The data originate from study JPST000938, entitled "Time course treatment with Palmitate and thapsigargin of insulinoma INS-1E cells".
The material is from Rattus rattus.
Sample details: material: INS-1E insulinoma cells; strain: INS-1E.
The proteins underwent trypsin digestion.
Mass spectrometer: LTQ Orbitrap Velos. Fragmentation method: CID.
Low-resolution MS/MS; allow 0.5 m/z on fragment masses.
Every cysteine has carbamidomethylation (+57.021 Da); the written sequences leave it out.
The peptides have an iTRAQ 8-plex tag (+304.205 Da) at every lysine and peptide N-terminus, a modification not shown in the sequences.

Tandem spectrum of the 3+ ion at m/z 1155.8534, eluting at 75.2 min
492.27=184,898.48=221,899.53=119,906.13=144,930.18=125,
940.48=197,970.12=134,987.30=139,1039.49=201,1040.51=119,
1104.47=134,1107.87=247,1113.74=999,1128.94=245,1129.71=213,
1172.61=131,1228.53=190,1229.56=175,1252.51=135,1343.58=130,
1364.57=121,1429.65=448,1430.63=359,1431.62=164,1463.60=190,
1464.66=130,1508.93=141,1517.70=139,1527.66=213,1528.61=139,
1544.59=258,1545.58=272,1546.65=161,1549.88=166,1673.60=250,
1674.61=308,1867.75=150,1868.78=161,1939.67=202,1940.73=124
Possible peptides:
1. M(ox)TEEEVEM(ox)LVAGHEDSNGCINYEAFVR: 0.90
Calculated mass: 3464.5477 Da; Precursor mass error: -2.7 ppm; Backbone bonds with an ion: 11 of 26; Measured neutral mass: 3464.538 Da
Fragment annotation:
- 492.27: y(4)
- 898.48: y(7)
- 899.53: y(7) isotope
- 906.13: y(15)++
- 940.48: b(5)
- 970.12: y(17)++
- 1039.49: b(6)
- 1040.51: b(6) isotope
- 1228.53: y(10)
- 1229.56: y(10) isotope
- 1429.65: y(12)
- 1430.63: y(12) isotope
- 1527.66: b(10)
- 1528.61: b(10) isotope
- 1544.59: y(13)
- 1545.58: y(13) isotope
- 1673.60: y(14)
- 1674.61: y(14) isotope
- 1867.75: y(16)
- 1868.78: y(16) isotope